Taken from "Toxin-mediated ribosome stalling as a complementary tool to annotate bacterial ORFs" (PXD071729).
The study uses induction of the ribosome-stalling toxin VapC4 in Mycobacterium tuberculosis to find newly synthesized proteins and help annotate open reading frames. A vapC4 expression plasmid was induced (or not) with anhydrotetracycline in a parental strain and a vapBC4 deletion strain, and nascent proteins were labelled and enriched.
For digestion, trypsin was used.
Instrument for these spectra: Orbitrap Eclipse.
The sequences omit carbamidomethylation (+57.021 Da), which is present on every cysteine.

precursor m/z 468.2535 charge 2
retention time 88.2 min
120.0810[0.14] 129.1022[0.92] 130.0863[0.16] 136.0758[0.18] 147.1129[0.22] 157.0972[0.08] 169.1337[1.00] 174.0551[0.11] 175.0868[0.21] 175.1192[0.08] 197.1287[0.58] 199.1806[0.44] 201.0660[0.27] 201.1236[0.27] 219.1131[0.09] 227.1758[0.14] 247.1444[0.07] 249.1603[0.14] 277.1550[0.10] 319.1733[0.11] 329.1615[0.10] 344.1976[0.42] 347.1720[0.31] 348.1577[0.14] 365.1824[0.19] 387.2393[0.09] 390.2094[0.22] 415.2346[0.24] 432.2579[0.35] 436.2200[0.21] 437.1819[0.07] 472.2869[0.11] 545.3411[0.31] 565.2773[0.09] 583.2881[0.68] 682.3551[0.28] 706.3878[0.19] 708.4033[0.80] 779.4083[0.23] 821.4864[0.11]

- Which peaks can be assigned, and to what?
  a2 129.1022 | y4 583.2881 | PVF internal 344.1976 | y2-H2O 347.1720 | y5 682.3551 | PVFA internal 415.2346 | y6 779.4083 | y6^2 390.2094 | y1 147.1129 | y3 436.2200 | y2 365.1824 | y1-NH3 130.0863 | y2-NH3 348.1577 | imm(F) 120.0810 | y4-H2O 565.2773 | b2 157.0972 | FAW[+31.9898] internal 437.1819

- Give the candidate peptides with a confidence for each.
  GVPVFAW[+31.9898]K (90%)